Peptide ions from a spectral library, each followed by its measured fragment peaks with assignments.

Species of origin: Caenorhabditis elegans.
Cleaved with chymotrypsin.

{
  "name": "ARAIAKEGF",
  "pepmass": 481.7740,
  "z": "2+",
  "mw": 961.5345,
  "mz_array": [102.055, 120.081, 129.102, 141.102, 166.087, 169.061, 169.097, 177.103, 185.129, 187.072, 192.640, 195.113, 200.140, 205.097, 211.119, 222.124, 223.108, 228.146, 240.135, 258.145, 265.130, 271.188, 282.156, 288.135, 298.206, 299.183, 311.172, 329.183, 334.140, 352.151, 367.246, 384.272, 395.241, 411.283, 412.267, 438.283, 455.309, 466.278, 495.294, 500.331, 513.304, 551.283, 570.326, 594.373, 595.404, 611.399, 634.367, 650.411, 668.421, 694.437, 704.423, 712.448, 722.432, 735.405, 740.443, 769.469, 779.453, 797.464, 815.475, 842.490, 874.479, 898.528, 916.538, 944.533],
  "intensity_array": [7, 29, 47, 6, 66, 6, 4, 18, 3, 11, 2, 11, 13, 6, 24, 3, 48, 12, 6, 2, 4, 5, 20, 4, 3, 11, 3, 3, 7, 3, 6, 19, 10, 6, 33, 3, 44, 5, 5, 77, 6, 7, 2, 3, 4, 100, 2, 3, 3, 3, 4, 38, 76, 4, 89, 5, 2, 45, 46, 3, 5, 3, 17, 11],
  "label": ["Imm-E", "Imm-F", "", "", "y1", "int EG-H2O", "", "", "int AI", "int EG", "", "", "int AK", "y2-H2O", "b2-NH3", "", "y2", "b2", "int KE-H2O", "int KE", "", "a3", "b3-NH3", "", "", "b3", "int AKE-H2O", "int AKE", "y3-H2O", "y3", "", "a4", "b4-NH3", "", "b4", "", "", "b5-NH3", "", "", "", "y5", "", "b6-NH3", "", "b6", "", "", "", "", "", "a7", "b7-H2O", "y7", "b7", "a8", "b8-H2O", "b8", "", "", "y8-NH3", "", "", ""]
}
Assignment confidence: near certain

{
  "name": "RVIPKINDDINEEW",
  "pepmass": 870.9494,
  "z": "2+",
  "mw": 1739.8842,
  "mz_array": [159.091, 188.070, 201.123, 205.097, 216.098, 226.082, 226.155, 228.134, 228.182, 230.077, 244.093, 255.193, 256.177, 259.092, 270.124, 298.118, 316.129, 334.140, 341.266, 345.104, 345.245, 355.125, 369.261, 373.136, 411.271, 458.189, 483.340, 517.785, 568.310, 582.842, 594.409, 665.326, 679.499, 683.337, 689.482, 695.871, 707.494, 760.391, 768.904, 796.423, 821.537, 910.461, 919.535, 936.563, 979.608, 1033.582, 1039.505, 1051.590, 1061.579, 1136.679, 1164.676, 1168.549, 1180.630, 1250.722, 1261.689, 1278.718, 1362.742, 1372.643, 1379.765, 1390.732, 1407.759, 1483.767, 1508.806, 1536.805],
  "intensity_array": [7, 22, 5, 14, 6, 5, 5, 5, 7, 6, 12, 3, 10, 4, 6, 3, 23, 4, 36, 8, 4, 6, 89, 12, 4, 9, 11, 7, 8, 5, 23, 5, 15, 6, 4, 4, 14, 3, 4, 6, 8, 4, 3, 31, 5, 9, 6, 100, 4, 19, 11, 6, 4, 5, 5, 26, 7, 4, 12, 4, 21, 4, 5, 6],
  "label": ["Imm-W", "", "", "y1", "int NE-CO", "int NE-H2O", "int PK", "int IN", "a2", "int ND", "int NE", "", "b2", "int EE", "", "", "y2-H2O", "y2", "a3", "int NDD", "", "int NEE-H2O", "b3", "int NEE", "b7²⁺", "int INDD", "", "b9-NH3²⁺", "int PKIND", "b10²⁺", "b5", "", "a6", "int PKINDD", "b6-H2O", "b12-NH3²⁺", "b6", "b13-NH3²⁺", "b13²⁺", "", "b7", "", "b8-NH3", "b8", "", "b9-H2O", "", "b9", "", "a10", "b10", "", "", "a11", "b11-NH3", "b11", "", "y11", "a12", "b12-NH3", "b12", "", "a13", "b13"]
}
Assignment confidence: near certain